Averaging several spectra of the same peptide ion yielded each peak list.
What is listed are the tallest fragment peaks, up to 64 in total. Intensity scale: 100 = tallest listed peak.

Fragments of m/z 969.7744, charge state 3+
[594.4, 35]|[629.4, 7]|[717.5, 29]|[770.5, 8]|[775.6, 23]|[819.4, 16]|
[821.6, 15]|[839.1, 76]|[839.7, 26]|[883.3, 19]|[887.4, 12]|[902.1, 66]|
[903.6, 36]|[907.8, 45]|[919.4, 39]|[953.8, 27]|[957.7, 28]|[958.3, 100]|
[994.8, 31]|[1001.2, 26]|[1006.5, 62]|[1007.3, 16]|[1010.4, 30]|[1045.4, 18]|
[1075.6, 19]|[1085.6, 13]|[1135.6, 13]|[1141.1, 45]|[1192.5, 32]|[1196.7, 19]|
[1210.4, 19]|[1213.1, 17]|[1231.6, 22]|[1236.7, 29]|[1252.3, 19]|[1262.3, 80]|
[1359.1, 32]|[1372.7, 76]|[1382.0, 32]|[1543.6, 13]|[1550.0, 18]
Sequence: SVQANEENETEKPSQTESTTNNDNIK (99%)
Theoretical neutral mass: 2906.3013 Da; Species: Schizosaccharomyces pombe; Residues the ladder does not order: S1-V2, Q3-E6, N8-E9, K12-S14, D23-K26
Peak annotations: 629.4 b(6), 717.5 y(6), 839.1 y(15)^2+, 887.4 b(16)^2+, 903.6 y(16)^2+, 907.8 y(24)^3+, 919.4 y(8), 953.8 y(17)^2+, 994.8 b(18)^2+, 1006.5 y(9), 1045.4 b(19)^2+, 1075.6 y(19)^2+, 1085.6 b(10)-NH3, 1135.6 y(10), 1210.4 b(22)^2+, 1231.6 b(11), 1236.7 y(11), 1543.6 b(14)

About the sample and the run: Sample: Schizosaccharomyces pombe. The technique used to fragment the peptides was CID. Fragment m/z values are accurate only to about 0.5.